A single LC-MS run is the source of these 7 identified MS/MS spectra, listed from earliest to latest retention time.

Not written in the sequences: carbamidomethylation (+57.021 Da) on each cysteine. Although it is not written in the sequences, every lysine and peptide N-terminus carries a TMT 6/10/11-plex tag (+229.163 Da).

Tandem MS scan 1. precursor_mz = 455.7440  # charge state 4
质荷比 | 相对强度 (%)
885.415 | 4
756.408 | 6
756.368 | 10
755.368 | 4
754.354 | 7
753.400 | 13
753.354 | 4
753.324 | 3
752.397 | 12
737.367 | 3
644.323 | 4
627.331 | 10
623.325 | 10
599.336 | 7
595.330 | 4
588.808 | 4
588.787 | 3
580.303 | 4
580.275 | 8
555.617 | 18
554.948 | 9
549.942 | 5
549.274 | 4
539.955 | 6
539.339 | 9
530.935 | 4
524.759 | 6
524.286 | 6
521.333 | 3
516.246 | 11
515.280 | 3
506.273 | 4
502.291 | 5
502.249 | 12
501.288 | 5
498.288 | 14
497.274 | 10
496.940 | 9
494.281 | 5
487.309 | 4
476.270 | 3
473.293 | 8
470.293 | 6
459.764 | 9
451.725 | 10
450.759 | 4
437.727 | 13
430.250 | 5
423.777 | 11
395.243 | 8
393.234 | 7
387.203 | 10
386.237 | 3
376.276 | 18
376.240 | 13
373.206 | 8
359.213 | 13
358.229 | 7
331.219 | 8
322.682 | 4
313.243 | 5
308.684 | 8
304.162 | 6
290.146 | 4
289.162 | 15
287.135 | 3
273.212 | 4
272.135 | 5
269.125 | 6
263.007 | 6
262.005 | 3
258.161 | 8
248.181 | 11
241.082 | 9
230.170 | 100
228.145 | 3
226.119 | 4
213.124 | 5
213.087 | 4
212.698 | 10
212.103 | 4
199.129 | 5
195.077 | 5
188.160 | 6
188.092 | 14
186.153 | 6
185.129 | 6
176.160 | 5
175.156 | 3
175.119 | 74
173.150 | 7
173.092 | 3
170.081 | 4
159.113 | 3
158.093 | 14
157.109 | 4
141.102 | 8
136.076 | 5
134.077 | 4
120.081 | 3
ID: EREEEEQKER (confidence 99%)
Share of listed intensity explained: 41% | Organism: Mus musculus
Labelled peaks:
175.119,y1
304.162,y2
395.243,y4++
459.764,y5++
524.286,y6++
588.808,y7++
359.213,b1
258.161,b2++
322.682,b3++
387.203,b4++
451.725,b5++
516.246,b6++
580.275,b7++
506.273,b8+++
157.109,y1-H2O
158.093,y1-NH3
287.135,y2-NH3
386.237,y4-H2O++
450.759,y5-H2O++
515.280,y6-H2O++
644.323,y8-H2O++
498.288,b2-NH3
627.331,b3-NH3
756.368,b4-NH3
885.415,b5-NH3
230.170,intact tag

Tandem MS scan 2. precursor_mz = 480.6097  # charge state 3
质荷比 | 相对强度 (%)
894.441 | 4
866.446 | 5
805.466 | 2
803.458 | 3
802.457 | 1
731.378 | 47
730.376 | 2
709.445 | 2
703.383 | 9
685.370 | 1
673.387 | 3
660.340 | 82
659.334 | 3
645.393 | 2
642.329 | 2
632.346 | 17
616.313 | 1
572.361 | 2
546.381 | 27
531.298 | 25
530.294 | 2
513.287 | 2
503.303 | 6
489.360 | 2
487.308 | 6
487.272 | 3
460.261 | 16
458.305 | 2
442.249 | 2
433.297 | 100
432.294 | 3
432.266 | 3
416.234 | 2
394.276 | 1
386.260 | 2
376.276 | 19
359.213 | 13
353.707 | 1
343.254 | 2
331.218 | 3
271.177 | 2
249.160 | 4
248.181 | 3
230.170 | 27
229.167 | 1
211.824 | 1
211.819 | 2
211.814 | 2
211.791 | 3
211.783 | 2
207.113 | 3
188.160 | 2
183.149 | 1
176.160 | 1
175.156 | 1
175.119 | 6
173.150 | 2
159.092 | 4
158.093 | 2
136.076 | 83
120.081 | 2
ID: ETAEAYLGK (confidence 99%)
Share of listed intensity explained: 85% | Organism: Mus musculus
Labelled peaks:
376.276,y1
433.297,y2
546.381,y3
709.445,y4
359.213,b1
460.261,b2
531.298,b3
660.340,b4
731.378,b5
894.441,b6
442.249,b2-H2O
513.287,b3-H2O
642.329,b4-H2O
331.218,a1
432.266,a2
503.303,a3
632.346,a4
703.383,a5
866.446,a6
136.076,Y immonium
230.170,intact tag

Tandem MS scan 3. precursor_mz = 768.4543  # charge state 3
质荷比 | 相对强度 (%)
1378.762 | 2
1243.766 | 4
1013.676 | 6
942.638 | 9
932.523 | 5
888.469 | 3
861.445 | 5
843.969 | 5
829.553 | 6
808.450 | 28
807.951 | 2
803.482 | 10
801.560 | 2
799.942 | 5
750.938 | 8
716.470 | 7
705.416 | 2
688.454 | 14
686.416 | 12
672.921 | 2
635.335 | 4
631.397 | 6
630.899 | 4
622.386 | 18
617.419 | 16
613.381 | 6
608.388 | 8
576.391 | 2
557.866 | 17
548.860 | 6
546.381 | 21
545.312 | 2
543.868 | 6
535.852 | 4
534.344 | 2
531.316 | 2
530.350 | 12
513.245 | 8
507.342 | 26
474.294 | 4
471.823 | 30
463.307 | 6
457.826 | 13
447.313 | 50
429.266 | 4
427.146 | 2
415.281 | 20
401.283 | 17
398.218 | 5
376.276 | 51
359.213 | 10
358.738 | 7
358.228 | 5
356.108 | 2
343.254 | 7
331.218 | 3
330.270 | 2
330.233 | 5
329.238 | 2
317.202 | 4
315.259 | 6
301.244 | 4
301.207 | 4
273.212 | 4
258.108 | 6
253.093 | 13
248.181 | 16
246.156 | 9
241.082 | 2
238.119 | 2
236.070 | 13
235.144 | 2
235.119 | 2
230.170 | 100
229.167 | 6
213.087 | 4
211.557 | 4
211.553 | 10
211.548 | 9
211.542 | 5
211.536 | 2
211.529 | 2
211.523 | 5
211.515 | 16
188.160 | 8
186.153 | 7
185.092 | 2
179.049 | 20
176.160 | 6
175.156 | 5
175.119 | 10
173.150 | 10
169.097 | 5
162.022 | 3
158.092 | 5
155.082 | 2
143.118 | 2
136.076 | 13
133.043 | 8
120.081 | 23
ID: EKLLATEQEDAAVAK (confidence 99%)
Share of listed intensity explained: 55% | Organism: Mus musculus
Labelled peaks:
376.276,y1
447.313,y2
546.381,y3
617.419,y4
688.454,y5
803.482,y6
932.523,y7
359.213,b1
716.470,b2
358.738,b2++
829.553,b3
415.281,b3++
942.638,b4
471.823,b4++
1013.676,b5
507.342,b5++
557.866,b6++
1243.766,b7
622.386,b7++
686.416,b8++
750.938,b9++
808.450,b10++
843.969,b11++
463.307,b4-NH3++
548.860,b6-H2O++
613.381,b7-H2O++
799.942,b10-NH3++
331.218,a1
801.560,a3
258.108,internal EQ
230.170,intact tag

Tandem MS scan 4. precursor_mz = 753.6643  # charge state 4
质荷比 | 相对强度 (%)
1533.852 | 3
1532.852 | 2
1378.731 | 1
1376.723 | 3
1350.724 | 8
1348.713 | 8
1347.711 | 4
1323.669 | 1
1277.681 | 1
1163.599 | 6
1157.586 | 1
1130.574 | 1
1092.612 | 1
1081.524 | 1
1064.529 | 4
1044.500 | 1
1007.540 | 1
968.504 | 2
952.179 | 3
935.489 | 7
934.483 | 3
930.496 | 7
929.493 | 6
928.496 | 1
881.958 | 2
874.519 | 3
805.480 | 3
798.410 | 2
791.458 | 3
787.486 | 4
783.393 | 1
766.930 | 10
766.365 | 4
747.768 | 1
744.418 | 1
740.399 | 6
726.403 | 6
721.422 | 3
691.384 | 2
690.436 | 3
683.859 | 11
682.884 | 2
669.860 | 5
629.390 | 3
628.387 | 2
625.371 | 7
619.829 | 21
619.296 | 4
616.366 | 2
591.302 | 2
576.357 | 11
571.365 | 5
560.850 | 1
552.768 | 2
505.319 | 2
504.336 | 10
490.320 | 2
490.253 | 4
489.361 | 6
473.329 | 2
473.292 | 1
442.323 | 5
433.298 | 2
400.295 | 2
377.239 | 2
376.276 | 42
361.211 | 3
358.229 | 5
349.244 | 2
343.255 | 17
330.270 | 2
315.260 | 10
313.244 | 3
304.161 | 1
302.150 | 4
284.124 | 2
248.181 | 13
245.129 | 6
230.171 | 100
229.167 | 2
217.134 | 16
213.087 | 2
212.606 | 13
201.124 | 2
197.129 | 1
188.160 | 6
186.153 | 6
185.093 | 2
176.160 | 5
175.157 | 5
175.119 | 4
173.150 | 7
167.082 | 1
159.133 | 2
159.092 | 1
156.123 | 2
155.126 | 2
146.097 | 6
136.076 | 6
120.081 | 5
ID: MEEFKDQLPADECNKLK (confidence 99%)
Share of listed intensity explained: 43% | Organism: Mus musculus
Labelled peaks:
376.276,y1
489.361,y2
560.850,y5++
625.371,y6++
682.884,y7++
1532.852,y9
766.930,y9++
361.211,b1
490.253,b2
619.296,b3
766.365,b4
619.829,b6++
683.859,b7++
740.399,b8++
881.958,b11++
616.366,y6-H2O++
591.302,a3
284.124,internal PAD
120.081,F immonium
230.171,intact tag
1533.852,y9 iso1

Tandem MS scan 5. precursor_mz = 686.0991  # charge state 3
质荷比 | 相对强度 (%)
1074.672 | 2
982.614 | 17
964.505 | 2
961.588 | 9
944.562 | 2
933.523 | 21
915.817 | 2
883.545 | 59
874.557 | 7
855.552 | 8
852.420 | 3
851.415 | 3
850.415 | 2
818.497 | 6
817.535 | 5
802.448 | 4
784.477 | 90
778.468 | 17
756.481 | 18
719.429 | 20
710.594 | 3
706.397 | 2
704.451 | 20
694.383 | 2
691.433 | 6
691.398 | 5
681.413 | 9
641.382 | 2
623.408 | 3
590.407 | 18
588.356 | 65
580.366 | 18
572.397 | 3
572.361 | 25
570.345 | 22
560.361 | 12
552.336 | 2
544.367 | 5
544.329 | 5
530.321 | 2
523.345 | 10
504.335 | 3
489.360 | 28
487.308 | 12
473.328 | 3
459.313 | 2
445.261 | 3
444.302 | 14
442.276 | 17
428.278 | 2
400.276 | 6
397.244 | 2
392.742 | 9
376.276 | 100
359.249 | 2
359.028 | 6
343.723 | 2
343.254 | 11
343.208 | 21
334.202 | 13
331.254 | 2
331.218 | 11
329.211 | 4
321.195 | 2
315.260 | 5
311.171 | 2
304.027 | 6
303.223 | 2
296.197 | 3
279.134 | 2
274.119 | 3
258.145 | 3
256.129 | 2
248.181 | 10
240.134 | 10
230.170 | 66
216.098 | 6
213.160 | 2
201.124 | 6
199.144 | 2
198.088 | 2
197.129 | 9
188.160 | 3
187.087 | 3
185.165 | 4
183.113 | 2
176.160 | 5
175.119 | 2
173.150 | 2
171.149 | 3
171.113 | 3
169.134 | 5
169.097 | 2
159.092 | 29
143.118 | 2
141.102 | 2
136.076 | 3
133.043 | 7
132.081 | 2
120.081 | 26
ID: IGSTPVVVLSGLNTIK (confidence 99%)
Share of listed intensity explained: 62%
Labelled peaks:
376.276,y1
489.360,y2
590.407,y3
704.451,y4
817.535,y5
874.557,y6
961.588,y7
1074.672,y8
343.254,b1
400.276,b2
487.308,b3
588.356,b4
784.477,b6
883.545,b7
982.614,b8
359.249,y1-NH3
572.397,y3-H2O
343.723,y4-H2O++
944.562,y7-NH3
570.345,b4-H2O
315.260,a1
459.313,a3
560.361,a4
756.481,a6
855.552,a7
143.118,internal GL-CO
169.134,internal PV-CO
171.113,internal GL
171.149,internal VV-CO
183.113,internal LS-H2O
185.165,internal VL-CO
197.129,internal PV
198.088,internal NT-H2O
199.144,internal VV
201.124,internal LS
213.160,internal VL
216.098,internal NT
240.134,internal LSG-H2O
258.145,internal LSG
296.197,internal PVV
397.244,internal TPVV
230.170,intact tag
Likely also present: TIQFVDWCPTGFK [z=3] - b2 444.302, y2 523.345, b3 572.361, y3 580.366, y4 681.413, b4 719.429, y5 778.468, b5 818.497, b6 933.523

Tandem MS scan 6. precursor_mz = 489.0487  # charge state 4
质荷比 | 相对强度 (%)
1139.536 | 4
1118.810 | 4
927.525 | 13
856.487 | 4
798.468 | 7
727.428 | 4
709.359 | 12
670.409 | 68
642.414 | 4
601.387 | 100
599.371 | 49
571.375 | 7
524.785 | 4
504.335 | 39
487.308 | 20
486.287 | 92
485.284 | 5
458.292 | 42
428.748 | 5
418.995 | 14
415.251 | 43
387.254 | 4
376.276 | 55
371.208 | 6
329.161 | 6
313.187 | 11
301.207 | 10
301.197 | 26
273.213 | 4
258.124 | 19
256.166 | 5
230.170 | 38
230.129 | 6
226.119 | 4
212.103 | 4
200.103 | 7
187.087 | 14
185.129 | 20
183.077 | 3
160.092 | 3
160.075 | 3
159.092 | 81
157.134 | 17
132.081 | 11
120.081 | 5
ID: ANAIAWALAQIPQK (confidence 99%)
Share of listed intensity explained: 88%
Labelled peaks:
376.276,y1
504.335,y2
601.387,y3
301.197,y3++
301.207,b1
415.251,b2
486.287,b3
599.371,b4
670.409,b5
856.487,b6
927.525,b7
487.308,y2-NH3
273.213,a1
387.254,a2
458.292,a3
571.375,a4
642.414,a5
157.134,internal AI-CO
185.129,internal AI
200.103,internal AQ
226.119,internal PQ
230.129,internal AW-CO
256.166,internal AIA
258.124,internal AW
313.187,internal LAQ
329.161,internal AWA
371.208,internal IAW
159.092,W immonium
230.170,intact tag

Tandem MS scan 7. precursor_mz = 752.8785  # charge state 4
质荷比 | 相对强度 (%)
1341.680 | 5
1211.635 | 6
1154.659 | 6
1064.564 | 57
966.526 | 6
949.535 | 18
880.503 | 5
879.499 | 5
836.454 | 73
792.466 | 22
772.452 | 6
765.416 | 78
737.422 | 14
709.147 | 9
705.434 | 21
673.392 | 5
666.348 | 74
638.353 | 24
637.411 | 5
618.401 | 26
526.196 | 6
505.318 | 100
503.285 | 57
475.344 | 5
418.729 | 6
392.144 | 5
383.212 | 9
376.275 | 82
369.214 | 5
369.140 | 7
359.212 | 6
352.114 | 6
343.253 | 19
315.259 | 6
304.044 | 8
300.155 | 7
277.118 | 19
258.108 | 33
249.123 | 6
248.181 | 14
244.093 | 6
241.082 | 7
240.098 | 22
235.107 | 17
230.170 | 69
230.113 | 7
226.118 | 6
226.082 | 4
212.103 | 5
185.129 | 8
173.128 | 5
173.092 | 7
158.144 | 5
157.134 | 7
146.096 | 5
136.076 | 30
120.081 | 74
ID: LCYVALDFEQEMATAASSSSLEK (confidence 99%)
Share of listed intensity explained: 86%
Labelled peaks:
376.275,y1
505.318,y2
618.401,y3
705.434,y4
792.466,y5
879.499,y6
966.526,y7
343.253,b1
503.285,b2
666.348,b3
765.416,b4
836.454,b5
949.535,b6
1064.564,b7
1211.635,b8
315.259,a1
638.353,a3
737.422,a4
157.134,internal AL-CO
173.092,internal AT
185.129,internal AL
212.103,internal AAS-H2O
230.113,internal AAS
240.098,internal EQ-H2O
249.123,internal FE-CO
258.108,internal EQ
277.118,internal FE
300.155,internal ALD
392.144,internal DFE
120.081,F immonium
136.076,Y immonium
230.170,intact tag
880.503,y6 iso1

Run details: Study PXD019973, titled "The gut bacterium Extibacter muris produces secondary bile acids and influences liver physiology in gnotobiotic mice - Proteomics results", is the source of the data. The biological material was derived from Mus musculus. Recorded for this sample: material: liver. Proteolytic enzyme: trypsin. MS used: Q Exactive HF.